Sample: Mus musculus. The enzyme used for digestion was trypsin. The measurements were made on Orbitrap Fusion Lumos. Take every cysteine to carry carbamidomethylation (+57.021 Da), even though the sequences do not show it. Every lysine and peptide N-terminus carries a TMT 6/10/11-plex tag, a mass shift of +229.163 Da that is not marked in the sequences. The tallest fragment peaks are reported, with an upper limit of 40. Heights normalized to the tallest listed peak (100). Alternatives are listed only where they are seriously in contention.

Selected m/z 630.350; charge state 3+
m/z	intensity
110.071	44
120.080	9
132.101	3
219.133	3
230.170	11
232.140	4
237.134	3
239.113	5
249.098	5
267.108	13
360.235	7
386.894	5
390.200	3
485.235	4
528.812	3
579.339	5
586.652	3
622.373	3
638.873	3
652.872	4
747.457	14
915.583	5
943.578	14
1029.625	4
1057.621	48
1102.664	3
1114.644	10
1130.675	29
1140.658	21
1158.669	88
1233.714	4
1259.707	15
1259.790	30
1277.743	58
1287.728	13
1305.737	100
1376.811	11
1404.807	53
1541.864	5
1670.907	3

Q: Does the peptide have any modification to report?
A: The answer is no.

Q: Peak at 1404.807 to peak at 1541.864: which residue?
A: It works out to 137.057, which fits histidine (H) (residue mass 137.059).

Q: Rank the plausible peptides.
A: CKPVNTFVHESL
ID confidence: very strong, 99%
Lower-ranked matches: none

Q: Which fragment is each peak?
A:
| m/z | ion |
|---|---|
| 110.071 | imm H |
| 120.080 | imm F |
| 132.101 | y1 |
| 219.133 | y2 |
| 230.170 | intact tag |
| 237.134 | VH internal |
| 239.113 | HE-CO internal |
| 249.098 | HE-H2O internal |
| 267.108 | HE internal |
| 390.200 | b1 |
| 485.235 | y4 |
| 747.457 | b2 |
| 915.583 | a4 |
| 943.578 | b4 |
| 1029.625 | a5 |
| 1057.621 | b5 |
| 1130.675 | a6 |
| 1140.658 | b6-H2O |
| 1158.669 | b6 |
| 1277.743 | a7 |
| 1287.728 | b7-H2O |
| 1305.737 | b7 |
| 1376.811 | a8 |
| 1404.807 | b8 |
| 1541.864 | b9 |
| 1670.907 | b10 |

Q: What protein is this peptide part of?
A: Ribonuclease pancreatic (RNASE1, P61823, Bos taurus), residues 66 to 77.